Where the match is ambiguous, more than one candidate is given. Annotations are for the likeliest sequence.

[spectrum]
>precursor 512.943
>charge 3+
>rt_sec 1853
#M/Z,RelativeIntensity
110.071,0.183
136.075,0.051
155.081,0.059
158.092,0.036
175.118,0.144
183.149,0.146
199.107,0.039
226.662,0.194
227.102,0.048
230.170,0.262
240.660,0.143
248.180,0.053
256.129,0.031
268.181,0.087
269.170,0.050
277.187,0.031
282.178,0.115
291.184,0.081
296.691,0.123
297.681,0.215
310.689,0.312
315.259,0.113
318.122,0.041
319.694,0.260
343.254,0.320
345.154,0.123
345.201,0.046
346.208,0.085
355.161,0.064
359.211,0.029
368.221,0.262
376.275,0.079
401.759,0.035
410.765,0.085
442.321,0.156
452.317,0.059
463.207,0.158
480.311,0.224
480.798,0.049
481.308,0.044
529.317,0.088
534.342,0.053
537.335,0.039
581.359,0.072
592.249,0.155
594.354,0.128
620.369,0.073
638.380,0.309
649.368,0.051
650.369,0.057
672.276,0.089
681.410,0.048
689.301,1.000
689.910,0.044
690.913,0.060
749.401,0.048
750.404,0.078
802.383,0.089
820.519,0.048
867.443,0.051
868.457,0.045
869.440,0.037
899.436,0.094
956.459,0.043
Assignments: 110.071 (imm. H) | 155.081 (internal GP) | 158.092 (y1-17) | 175.118 (y1) | 199.107 (internal PE-28) | 227.102 (internal PE) | 230.170 (cleaved tag) | 240.660 (b2(2+)) | 256.129 (internal TGP) | 282.178 (b3-18(2+)) | 291.184 (b3(2+)) | 310.689 (b4-18(2+)) | 315.259 (a1) | 318.122 (y2-17) | 319.694 (b4(2+)) | 343.254 (b1) | 345.154 (y5(2+)) | 355.161 (internal PEQ) | 359.211 (b5-18(2+)) | 368.221 (b5(2+)) | 452.317 (a2) | 463.207 (y3) | 480.311 (b2) | 581.359 (b3) | 592.249 (y4) | 620.369 (b4-18) | 638.380 (b4) | 672.276 (y5-17) | 689.301 (y5) | 802.383 (y6) | 899.436 (y7) | 956.459 (y8)
Proposed peptide: [TMT6plex]-LHTGPLPEQC[Carbamidomethyl]R
Posterior probability: 99%
Modified residues: a TMT 6/10/11-plex tag on the N-terminus and carbamidomethylation on C10
Share of listed intensity explained: 68%
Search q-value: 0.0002
Observed mass: 1535.807 Da
Order not fixed by the main ion series: Q9-C10

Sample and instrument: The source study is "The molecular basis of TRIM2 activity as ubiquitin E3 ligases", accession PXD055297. Organisms in this study: Homo sapiens and Mus musculus. The study identifies ubiquitination substrates of the E3 ligase TRIM2 with ubiquitin-specific proximity labelling and TMT proteomics in transfected HEK293-T cells, maps TMEM106B ubiquitination sites and interactors, and profiles the full proteome of wild type versus TRIM2/TRIM3 double knockout mouse stem cell-derived neurons. The sample: method: TMT isobaric labelling, high pH reversed-phase fractionation, nanoLC-MS/MS DDA; fraction: fraction 10. The digestion used trypsin. Fragmentation mode: HCD.